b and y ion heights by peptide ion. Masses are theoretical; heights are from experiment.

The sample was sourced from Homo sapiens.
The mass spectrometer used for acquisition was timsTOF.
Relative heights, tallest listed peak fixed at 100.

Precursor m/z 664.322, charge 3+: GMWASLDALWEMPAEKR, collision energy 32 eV
303.214	40	y2
375.149	25	b3
432.257	25	y3
446.186	25	b4
503.294	22	y4
523.758	44	y8++
533.218	25	b5
580.300	14	y9++
600.346	74	y5
615.819	44	y10++
673.332	45	y11++
729.874	83	y12++
731.387	88	y6
773.390	100	y13++
808.909	30	y14++
860.429	69	y7
901.948	37	y15++
908.923	15	b16++
945.450	37	b9
1046.509	74	y8
1159.593	32	y9
1230.630	15	y10

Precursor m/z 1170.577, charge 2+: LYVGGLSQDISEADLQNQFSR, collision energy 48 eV
262.151	70	y2
409.219	51	y3
490.266	85	b5
537.278	82	y4
603.350	55	b6
651.321	78	y5
690.382	96	b7
779.379	50	y6
818.441	62	b8
892.464	42	y7
933.468	63	b9
1007.490	51	y8
1046.552	100	b10
1078.528	52	y9
1262.626	31	b12
1294.602	58	y11
1448.690	41	b14

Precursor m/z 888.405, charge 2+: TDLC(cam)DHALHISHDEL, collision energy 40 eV
513.230	28	y4
600.262	100	y5
605.224	46	b5
713.346	85	y6
813.320	21	b7
850.405	66	y7
926.404	21	b8
1034.526	46	y9
1063.463	38	b9
1171.585	52	y10
1176.547	38	b10
1263.579	24	b11
1446.643	31	y12

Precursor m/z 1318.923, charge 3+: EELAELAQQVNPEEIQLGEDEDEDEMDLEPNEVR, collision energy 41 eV
443.214	29	b4
572.256	50	b5
614.326	87	y5
743.368	59	y6
856.452	34	y7
884.436	73	b8
971.479	50	y8
1012.495	56	b9
1102.520	50	y9
1111.563	69	b10
1225.606	63	b11
1365.582	100	y23++
1422.604	63	y24++
1472.138	53	y25++
1590.659	34	y13
1635.715	96	y28++

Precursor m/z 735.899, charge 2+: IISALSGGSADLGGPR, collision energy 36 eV
272.172	62	y2
314.207	53	b3
329.193	60	y3
385.245	40	b4
386.215	32	y4
498.329	51	b5
499.299	38	y5
585.361	36	b6
614.326	51	y6
642.382	18	b7
685.363	19	y7
699.404	47	b8
772.395	68	y8
829.416	66	y9
886.438	85	y10
972.500	40	b11
973.470	100	y11
1085.584	42	b12
1086.554	40	y12
1157.591	35	y13
1199.627	45	b14
1244.623	47	y14

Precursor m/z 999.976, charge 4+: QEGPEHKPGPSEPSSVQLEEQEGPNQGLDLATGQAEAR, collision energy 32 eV
375.199	100	y3
446.236	74	y4
574.294	50	y5
631.316	66	y6
732.363	67	y7
803.401	35	y8
1007.479	52	b19++
1200.551	52	b22++
1540.771	50	y15
1541.205	69	b29++

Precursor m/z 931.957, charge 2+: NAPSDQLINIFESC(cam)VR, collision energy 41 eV
274.187	74	y2
283.140	62	b3
370.172	94	b4
434.218	41	y3
485.199	40	b5
521.250	78	y4
613.258	100	b6
650.293	64	y5
726.342	92	b7
797.361	83	y6
839.426	72	b8
910.445	24	y7
953.469	42	b9
1024.488	54	y8
1066.553	40	b10
1137.572	66	y9
1213.621	28	b11
1250.656	58	y10
1342.664	26	b12
1378.715	25	y11
1429.696	25	b13
1493.742	26	y12
1580.774	48	y13

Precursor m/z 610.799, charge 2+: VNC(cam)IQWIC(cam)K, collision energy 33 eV
214.119	42	b2
307.143	50	y2
374.149	90	b3
420.228	63	y3
487.233	86	b4
606.307	73	y4
615.292	52	b5
734.365	100	y5
801.371	48	b6
847.449	38	y6
914.455	65	b7
1007.480	65	y7
1074.486	29	b8
1121.523	56	y8

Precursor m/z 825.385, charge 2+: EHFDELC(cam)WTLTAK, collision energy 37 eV
218.150	74	y2
267.109	91	b2
319.198	100	y3
414.177	48	b3
432.282	47	y4
529.204	58	b4
533.329	41	y5
658.247	33	b5
719.409	58	y6
771.331	13	b6
879.439	30	y7
931.361	33	b7
992.523	32	y8
1121.566	34	y9
1218.488	19	b9
1236.593	32	y10
1331.573	12	b10
1383.661	22	y11

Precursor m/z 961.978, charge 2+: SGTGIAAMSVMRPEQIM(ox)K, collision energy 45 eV
487.251	94	b6
535.291	64	y4
558.288	87	b7
761.386	100	y6
1147.596	41	y9

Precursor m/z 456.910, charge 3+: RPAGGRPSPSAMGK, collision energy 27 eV
204.134	39	y2
295.652	37	y6++
335.175	22	y3
339.168	37	y7++
382.220	13	b4
406.212	33	y4
439.241	30	b5
482.260	47	b10++
517.778	33	b11++
558.285	36	y12++
583.298	46	b12++
590.297	17	y6
606.811	33	y13++
611.809	100	b13++
774.381	21	y8
876.480	32	b9
1044.526	18	y11
1115.563	11	y12
1212.615	17	y13

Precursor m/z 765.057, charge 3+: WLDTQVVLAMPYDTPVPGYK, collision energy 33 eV
464.250	40	y4
563.319	64	y5
568.785	100	y10++
634.305	98	y11++
644.304	54	b5
660.372	69	y6
743.372	90	b6
761.419	57	y7
842.441	37	b7
876.446	41	y8
1026.562	34	b9
1136.562	44	y10
1157.602	56	b10
1267.603	24	y11
1451.724	24	y13

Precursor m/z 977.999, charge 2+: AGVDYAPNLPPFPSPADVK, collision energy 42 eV
343.161	72	b4
529.298	80	y5
577.262	54	b6
674.314	28	b7
713.383	66	y7
788.357	47	b8
860.451	35	y8
901.441	74	b9
957.504	22	y9
998.494	42	b10
1054.557	100	y10
1167.641	40	y11
1281.684	24	y12
1339.668	51	b13
1378.737	73	y13
1449.774	50	y14

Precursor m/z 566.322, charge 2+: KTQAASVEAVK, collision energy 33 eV
230.150	59	b2
246.181	59	y2
317.218	56	y3
358.208	56	b3
429.246	36	b4
446.261	34	y4
500.283	48	b5
545.329	43	y5
587.315	44	b6
632.361	76	y6
686.383	81	b7
703.398	52	y7
774.436	93	y8
815.426	58	b8
886.463	44	b9
902.494	100	y9
985.531	100	b10
1003.542	51	y10